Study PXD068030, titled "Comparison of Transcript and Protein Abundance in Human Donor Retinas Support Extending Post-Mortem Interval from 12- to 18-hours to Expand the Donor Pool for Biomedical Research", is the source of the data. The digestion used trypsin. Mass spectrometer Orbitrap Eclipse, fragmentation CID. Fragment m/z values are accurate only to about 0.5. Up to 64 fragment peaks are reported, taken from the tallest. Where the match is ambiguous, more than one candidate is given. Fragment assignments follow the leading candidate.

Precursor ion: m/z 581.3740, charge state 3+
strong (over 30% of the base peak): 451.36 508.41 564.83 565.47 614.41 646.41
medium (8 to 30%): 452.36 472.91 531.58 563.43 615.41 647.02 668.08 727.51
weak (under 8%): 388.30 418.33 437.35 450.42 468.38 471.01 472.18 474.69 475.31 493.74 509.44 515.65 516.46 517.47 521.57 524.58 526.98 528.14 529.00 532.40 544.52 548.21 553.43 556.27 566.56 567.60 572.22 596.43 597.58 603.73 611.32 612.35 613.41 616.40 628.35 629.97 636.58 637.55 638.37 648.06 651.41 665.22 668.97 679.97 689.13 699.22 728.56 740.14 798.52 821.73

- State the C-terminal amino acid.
  K, that is, lysine.

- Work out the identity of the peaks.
  451.36 (y1 +K(+304.21)); 614.41 (y2 +Y); 727.51 (y3 +L); 798.52 (y4 +A); 472.91 (b7++); 508.41 (b8++ +A); 564.83 (b9++ +L); 646.41 (b10++ +Y); 452.36 (y1 isotope); 615.41 (y2 isotope); 728.56 (y3 isotope)

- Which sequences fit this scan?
  (+304.21)-VLSLGVAALYK(+304.21) (99%)

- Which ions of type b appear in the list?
  b7, b8, b9 and b10.

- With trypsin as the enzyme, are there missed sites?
  Missed sites: 0.

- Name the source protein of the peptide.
  Cytochrome c oxidase subunit 6C (COX6C, P09669), residues 28 to 38.

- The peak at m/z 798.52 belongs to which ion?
  The signal at m/z 798.52 corresponds to y4, namely the last 4 residues (ALYK), charge 1+.